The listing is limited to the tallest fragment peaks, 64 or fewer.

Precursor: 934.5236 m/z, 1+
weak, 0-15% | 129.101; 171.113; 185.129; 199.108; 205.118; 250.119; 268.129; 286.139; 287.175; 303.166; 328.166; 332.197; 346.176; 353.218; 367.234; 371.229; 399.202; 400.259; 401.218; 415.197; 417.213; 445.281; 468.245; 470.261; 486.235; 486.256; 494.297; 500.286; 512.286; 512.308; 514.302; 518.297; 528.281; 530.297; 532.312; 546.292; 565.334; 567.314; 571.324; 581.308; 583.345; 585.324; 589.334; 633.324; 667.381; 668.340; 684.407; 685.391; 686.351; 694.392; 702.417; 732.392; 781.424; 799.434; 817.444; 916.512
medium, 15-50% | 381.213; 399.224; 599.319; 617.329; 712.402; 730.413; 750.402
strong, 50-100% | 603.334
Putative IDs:
1. IAFPTSISV, confident
Modified residues: none
Theoretical neutral mass: 933.5171 Da
Precursor mass error: -0.9 ppm
Matched intensity: 68%
Bond coverage: 6 of 8
Protein: Proliferation-associated protein 2G4 (PA2G4, Q9UQ80)
Residues: 74-82
Residues the ladder does not order: I1-A2, P4-T5
Matched peaks: [(171.113, "int(PT-CO)"), (185.129, "b2+"), (199.108, "int(PT)"), (205.118, "y2+"), (268.129, "int(PTS-H2O)"), (286.139, "int(PTS)"), (328.166, "int(FPT-H2O)"), (332.197, "b3+"), (346.176, "int(FPT)"), (399.224, "int(PTSI)"), (417.213, "int(AFPT)"), (486.256, "int(PTSIS)"), (512.286, "b5-H2O+"), (530.297, "b5+"), (585.324, "y6-H2O+"), (589.334, "a6+"), (599.319, "b6-H2O+"), (603.334, "y6+"), (617.329, "b6+"), (702.417, "a7+"), (712.402, "b7-H2O+"), (730.413, "b7+"), (732.392, "y7-H2O+"), (750.402, "y7+"), (799.434, "b8-H2O+"), (817.444, "b8+"), (916.512, "precursor-H2O+")]

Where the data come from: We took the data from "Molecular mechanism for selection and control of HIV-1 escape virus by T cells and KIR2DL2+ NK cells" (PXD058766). Organisms in this study: Homo sapiens and Human immunodeficiency virus 1. Experimental condition: strain: CD4.221-C*12:02; material: B lymphoblastoid cells; treatment: HIV-1 NL4-3 PolV472A infection; genotype: virus Pol V472A mutant; time: 3 days post infection; extract: HLA class I peptides (W6/32 immunoprecipitation); fraction: even fraction pool. Protease: none. Acquisition instrument: Q Exactive HF.